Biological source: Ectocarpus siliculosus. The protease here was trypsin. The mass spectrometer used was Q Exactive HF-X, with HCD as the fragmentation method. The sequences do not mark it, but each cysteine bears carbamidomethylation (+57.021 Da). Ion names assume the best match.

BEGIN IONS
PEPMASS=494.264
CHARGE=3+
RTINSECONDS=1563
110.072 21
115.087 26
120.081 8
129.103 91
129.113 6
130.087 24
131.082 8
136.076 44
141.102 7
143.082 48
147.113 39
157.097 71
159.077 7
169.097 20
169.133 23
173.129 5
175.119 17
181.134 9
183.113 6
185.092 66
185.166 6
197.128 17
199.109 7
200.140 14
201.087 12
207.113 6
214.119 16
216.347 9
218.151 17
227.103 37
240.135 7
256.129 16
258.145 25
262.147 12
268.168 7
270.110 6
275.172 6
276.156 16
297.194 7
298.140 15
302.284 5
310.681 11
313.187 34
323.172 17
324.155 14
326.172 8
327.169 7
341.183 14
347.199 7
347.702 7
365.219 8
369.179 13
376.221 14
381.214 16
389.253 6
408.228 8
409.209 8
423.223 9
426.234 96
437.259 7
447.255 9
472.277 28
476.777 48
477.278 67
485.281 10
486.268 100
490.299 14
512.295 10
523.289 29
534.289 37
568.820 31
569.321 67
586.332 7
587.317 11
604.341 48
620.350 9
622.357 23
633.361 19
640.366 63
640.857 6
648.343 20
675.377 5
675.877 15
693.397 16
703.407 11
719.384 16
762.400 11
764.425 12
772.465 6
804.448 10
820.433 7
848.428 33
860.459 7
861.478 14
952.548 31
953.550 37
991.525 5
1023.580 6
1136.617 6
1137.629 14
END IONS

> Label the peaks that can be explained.
* 147.113 = y_1 +K
* 275.172 = y_2 +Q
* 376.221 = y_3 +T
* 447.255 = y_4 +A
* 534.289 = y_5 +S
* 633.361 = y_6 +V
* 762.400 = y_7 +E
* 485.281 = b_4
* 648.343 = b_5 +Y
* 719.384 = b_6 +A
* 848.428 = b_7 +E
* 129.103 = y_1-H2O
* 130.087 = y_1-NH3
* 258.145 = y_2-NH3
* 620.350 = a_5
* 820.433 = a_7
* 129.113 = imm(R)
* 136.076 = imm(Y)

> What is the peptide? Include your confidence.
IRQSYAEVSATQK
P(correct): 0.99
Competing matches: none

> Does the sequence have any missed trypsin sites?
1 in total, after R2.

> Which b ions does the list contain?
b4, b5, b6 and b7.